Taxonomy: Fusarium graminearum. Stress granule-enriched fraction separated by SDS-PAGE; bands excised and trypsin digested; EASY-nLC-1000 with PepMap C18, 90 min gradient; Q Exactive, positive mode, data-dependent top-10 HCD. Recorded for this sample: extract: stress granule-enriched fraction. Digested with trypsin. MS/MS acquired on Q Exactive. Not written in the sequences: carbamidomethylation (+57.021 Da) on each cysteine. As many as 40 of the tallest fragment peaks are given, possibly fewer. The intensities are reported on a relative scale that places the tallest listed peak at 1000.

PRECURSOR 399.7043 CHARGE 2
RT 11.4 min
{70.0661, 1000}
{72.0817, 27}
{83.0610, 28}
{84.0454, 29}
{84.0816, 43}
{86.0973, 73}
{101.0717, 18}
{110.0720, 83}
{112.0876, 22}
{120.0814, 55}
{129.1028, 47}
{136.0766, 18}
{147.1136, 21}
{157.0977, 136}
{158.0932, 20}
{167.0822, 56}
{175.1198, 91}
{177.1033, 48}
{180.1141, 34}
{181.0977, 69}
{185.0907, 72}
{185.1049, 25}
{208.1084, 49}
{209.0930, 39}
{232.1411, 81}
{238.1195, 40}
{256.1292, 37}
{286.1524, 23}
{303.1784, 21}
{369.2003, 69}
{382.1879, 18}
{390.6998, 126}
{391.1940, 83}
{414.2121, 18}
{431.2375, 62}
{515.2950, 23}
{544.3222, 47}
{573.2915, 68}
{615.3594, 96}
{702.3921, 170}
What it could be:
1. QPGFHGR (fairly high)
Formula: C35H51N13O9
Backbone bonds with an ion: 4 of 6
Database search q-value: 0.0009
Observed mass: 797.394 Da
Peak assignments: 175.1198 y(1), 232.1411 y(2), 369.2003 y(3), 573.2915 y(5), 158.0932 y(1)-NH3, 208.1084 b(2)-H2O, 209.0930 b(2)-NH3, 101.0717 a(1), 390.6998 parent-H2O^2, 391.1940 parent-NH3^2, 70.0661 imm P, 84.0454 imm Q-NH3, 110.0720 imm H, 112.0876 imm R-NH3, 120.0814 imm F